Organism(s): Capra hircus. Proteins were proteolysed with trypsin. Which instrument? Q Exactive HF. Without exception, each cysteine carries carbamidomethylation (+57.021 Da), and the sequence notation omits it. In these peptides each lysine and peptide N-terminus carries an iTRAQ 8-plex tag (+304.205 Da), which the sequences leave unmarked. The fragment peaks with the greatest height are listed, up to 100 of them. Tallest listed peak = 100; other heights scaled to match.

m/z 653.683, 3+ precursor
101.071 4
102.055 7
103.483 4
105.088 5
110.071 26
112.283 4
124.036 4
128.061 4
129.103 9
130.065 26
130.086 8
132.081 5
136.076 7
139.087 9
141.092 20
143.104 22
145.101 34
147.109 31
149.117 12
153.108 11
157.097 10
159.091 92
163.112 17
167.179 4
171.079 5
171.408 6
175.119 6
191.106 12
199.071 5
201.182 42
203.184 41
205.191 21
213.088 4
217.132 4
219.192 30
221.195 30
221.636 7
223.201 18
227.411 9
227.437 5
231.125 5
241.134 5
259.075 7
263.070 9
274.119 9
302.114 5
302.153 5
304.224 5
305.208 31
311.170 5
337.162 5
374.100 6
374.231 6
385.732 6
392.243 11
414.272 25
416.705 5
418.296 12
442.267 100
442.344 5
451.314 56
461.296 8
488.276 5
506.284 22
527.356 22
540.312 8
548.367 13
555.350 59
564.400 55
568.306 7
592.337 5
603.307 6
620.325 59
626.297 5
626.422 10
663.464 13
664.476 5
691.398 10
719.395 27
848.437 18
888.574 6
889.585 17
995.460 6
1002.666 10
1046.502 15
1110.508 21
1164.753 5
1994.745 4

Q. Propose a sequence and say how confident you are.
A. SNNVEM(+15.99)DWVLK (prob. 99%)

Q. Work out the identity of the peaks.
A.
y1	451.314
y2	564.400
y3	663.464
b1	392.243
b2	506.284
b3	620.325
b4	719.395
b5	848.437
b6	995.460
b7	1110.508
b2-H2O	488.276
b3-NH3	603.307
b7-CH4SO	1046.502
a3	592.337
a4	691.398
imm(E)	102.055
imm(W)	159.091

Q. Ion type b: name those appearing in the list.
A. b1, b2, b3, b4, b5, b6 and b7.